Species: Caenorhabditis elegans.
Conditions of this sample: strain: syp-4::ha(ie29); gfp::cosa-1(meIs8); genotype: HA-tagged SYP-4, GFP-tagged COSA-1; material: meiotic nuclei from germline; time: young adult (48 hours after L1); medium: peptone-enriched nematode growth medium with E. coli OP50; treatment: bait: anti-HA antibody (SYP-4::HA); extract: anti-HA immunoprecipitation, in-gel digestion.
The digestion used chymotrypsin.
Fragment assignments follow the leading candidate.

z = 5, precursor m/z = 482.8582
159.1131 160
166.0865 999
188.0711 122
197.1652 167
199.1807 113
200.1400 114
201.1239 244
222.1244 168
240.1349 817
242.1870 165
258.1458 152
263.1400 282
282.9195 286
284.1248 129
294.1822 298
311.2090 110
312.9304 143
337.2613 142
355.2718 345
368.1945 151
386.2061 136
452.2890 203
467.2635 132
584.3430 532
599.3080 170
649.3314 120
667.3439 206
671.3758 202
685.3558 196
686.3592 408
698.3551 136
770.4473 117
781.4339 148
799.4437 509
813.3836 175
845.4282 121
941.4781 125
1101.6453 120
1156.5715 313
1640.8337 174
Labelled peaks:
y1+: 166.0865
y2+: 294.1822
y5+: 698.3551
y6+: 813.3836
y7+: 941.4781
y9+: 1156.5715
y13+: 1640.8337
b2+: 242.1870
b3+: 355.2718
b5+: 584.3430
b6+: 671.3758
b7+: 770.4473
b3-H2O+: 337.2613
b4-NH3+: 452.2890
int(EK-H2O): 240.1349
int(EK): 258.1458
int(EKQ-H2O): 368.1945
int(EKQ): 386.2061
Ranked matches:
* KLINDSVEKQVSQKDFQEKF (0.99)
Modifications: none
Precursor error: +0.3 ppm
Cleavages seen: 11 of 19
Measured neutral mass: 2409.255 Da
Order not fixed by the main ion series: K1-L2, N4-D5, E8-V11, S12-Q13, F16-E18